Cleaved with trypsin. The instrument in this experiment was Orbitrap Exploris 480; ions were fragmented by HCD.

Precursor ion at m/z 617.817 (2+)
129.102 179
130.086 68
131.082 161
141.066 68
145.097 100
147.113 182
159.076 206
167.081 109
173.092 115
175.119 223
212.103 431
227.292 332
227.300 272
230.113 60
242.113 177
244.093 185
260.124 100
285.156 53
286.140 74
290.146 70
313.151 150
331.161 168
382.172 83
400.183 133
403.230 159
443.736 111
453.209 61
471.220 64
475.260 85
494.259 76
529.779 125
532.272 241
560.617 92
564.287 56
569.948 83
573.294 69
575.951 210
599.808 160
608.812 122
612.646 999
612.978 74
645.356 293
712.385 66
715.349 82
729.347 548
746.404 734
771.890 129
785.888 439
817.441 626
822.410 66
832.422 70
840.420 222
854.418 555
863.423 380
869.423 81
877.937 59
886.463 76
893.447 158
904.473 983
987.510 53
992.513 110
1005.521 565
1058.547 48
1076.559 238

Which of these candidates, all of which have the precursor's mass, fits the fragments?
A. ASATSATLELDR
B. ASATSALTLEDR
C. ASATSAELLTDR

A, that is, ASATSATLELDR. Matches (b and y ions) = 13 for A, 11 for B and 10 for C.

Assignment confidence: high
Ions assigned: 131.082 -> a2; 141.066 -> b2-H2O; 145.097 -> int. AT-CO; 159.076 -> b2; 173.092 -> int. AT; 175.119 -> y1; 212.103 -> b3-H2O; 230.113 -> b3; 242.113 -> int. SAT-H2O; 260.124 -> int. SAT; 290.146 -> y2; 313.151 -> b4-H2O; 331.161 -> b4; 400.183 -> b5-H2O; 403.230 -> y3; 443.736 -> y8-H2O^2+; 471.220 -> b6-H2O; 494.259 -> y9-H2O^2+; 529.779 -> y10-H2O^2+; 532.272 -> y4; 573.294 -> y11-H2O^2+; 608.812 -> p-H2O^2+; 645.356 -> y5; 746.404 -> y6; 817.441 -> y7; 886.463 -> y8-H2O; 904.473 -> y8; 987.510 -> y9-H2O; 1005.521 -> y9; 1058.547 -> y10-H2O; 1076.559 -> y10